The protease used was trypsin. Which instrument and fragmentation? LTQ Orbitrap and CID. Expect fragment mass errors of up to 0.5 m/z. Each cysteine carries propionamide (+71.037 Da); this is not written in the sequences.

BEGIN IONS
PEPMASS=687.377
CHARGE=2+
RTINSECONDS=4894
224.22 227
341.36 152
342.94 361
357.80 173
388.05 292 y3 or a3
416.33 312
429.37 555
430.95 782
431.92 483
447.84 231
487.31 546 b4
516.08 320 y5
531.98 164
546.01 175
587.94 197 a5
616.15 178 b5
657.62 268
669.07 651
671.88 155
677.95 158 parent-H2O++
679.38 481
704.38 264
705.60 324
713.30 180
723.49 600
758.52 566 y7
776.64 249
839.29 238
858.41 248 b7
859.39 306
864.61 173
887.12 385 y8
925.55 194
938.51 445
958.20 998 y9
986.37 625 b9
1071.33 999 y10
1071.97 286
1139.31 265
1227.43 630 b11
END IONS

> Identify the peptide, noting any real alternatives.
{"CKLAELEGALQK": "near certain, 99%"}

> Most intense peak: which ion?
At m/z 1071.33: y10, corresponding to the last 10 residues (LAELEGALQK), charge 1+.

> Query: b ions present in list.
b4, b5, b7, b9 and b11.

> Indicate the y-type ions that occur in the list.
y5, y7, y8, y9 and y10.